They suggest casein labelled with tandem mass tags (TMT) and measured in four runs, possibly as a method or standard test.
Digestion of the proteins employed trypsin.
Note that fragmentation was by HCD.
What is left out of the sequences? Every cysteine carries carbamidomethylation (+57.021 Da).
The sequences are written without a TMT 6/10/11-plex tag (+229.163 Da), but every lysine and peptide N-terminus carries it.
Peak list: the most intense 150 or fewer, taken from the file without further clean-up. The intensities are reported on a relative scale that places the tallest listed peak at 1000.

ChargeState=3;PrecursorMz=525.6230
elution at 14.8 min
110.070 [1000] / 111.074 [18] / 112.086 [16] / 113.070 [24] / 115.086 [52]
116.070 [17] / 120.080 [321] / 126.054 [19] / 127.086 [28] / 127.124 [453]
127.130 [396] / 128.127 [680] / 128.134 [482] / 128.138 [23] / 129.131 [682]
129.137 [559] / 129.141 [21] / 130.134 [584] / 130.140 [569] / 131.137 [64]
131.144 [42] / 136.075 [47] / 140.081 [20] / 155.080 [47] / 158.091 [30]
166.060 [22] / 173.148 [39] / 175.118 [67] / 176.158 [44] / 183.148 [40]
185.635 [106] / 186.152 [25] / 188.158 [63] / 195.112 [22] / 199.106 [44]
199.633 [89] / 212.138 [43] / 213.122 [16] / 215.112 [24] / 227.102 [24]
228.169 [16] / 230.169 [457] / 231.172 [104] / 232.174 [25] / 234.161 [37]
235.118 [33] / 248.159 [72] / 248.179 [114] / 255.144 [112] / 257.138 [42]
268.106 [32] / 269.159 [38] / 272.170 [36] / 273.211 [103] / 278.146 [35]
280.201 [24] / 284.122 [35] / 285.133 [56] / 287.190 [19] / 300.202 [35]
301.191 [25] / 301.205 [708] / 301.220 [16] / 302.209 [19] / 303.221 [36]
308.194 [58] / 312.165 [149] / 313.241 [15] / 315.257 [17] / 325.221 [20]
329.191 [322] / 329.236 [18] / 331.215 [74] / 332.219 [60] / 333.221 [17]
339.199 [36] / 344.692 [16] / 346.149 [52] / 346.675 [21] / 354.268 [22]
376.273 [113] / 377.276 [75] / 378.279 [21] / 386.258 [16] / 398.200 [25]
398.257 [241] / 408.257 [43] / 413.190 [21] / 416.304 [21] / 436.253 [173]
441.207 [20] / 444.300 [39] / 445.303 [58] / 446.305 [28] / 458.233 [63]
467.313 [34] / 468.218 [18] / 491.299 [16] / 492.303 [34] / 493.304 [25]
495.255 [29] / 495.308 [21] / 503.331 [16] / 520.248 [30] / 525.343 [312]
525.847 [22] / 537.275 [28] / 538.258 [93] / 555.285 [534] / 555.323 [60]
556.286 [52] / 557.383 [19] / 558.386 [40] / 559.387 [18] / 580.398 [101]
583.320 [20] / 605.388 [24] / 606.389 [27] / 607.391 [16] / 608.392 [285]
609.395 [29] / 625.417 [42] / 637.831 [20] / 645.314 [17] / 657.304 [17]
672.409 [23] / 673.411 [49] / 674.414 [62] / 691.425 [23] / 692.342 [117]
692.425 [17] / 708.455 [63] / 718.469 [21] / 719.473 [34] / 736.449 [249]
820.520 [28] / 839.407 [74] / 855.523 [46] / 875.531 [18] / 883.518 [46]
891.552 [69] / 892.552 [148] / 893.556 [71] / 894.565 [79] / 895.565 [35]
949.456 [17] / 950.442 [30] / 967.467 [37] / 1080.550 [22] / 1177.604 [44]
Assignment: APPLQFHPEGPR 0.99
Calculated monoisotopic mass: 1573.8568 Da; Measured neutral mass: 1573.847 Da
Labelled peaks: 110.070 [H immonium]; 301.205 [b(1)]; 129.131 [reporter ion]; 128.127 [reporter ion]; 130.134 [reporter ion]; 130.140 [reporter ion]; 129.137 [reporter ion]; 555.285 [y(5)]; 128.134 [reporter ion]; 230.169 [cleaved tag]; 127.124 [reporter ion]; 127.130 [reporter ion]; 329.191 [y(3)]; 120.080 [F immonium]; 608.392 [b(4)]; 736.449 [b(5)]; 398.257 [b(2)]; 436.253 [internal PPLQ]; 312.165 [y(3)-NH3]; 692.342 [y(6)]; 255.144 [y(2)-NH3]; 231.172 [cleaved tag 13C]; 273.211 [a(1)]; 580.398 [a(4)]; 538.258 [y(5)-NH3]; 839.407 [y(7)]; 175.118 [y(1)]; 131.137 [reporter ion]; 708.455 [a(5)]; 458.233 [y(4)]; 308.194 [internal PPL]; 285.133 [internal FH]; 556.286 [y(5) 13C]; 155.080 [internal GP]; 883.518 [b(6)]; 855.523 [a(6)]; 199.106 [internal PE-CO]; 1177.604 [y(10)]; 257.138 [internal FH-CO]; 131.144 [reporter ion]; 967.467 [y(8)]; 272.170 [y(2)]; 339.199 [internal PLQ]; 278.146 [y(5)++]; 284.122 [internal PEG]; 467.313 [a(3)]; 235.118 [internal HP]; 950.442 [y(8)-NH3]; 158.091 [y(1)-NH3]; 609.395 [b(4) 13C]; 127.086 [internal GP-CO]; 537.275 [y(5)-H2O]; 232.174 [cleaved tag 13C2]; 227.102 [internal PE]; 128.138 [reporter ion]; 195.112 [internal PP]; 1080.550 [y(9)]; 495.308 [b(3)]; 346.675 [y(6)++]; 413.190 [internal QFH]; 129.141 [reporter ion]; 583.320 [internal PPLQF]; 441.207 [y(4)-NH3]; 637.831 [y(11)++]; 302.209 [b(1) 13C]; 111.074 [H immonium 13C]; 949.456 [y(8)-H2O]; 112.086 [R-NH3 immonium]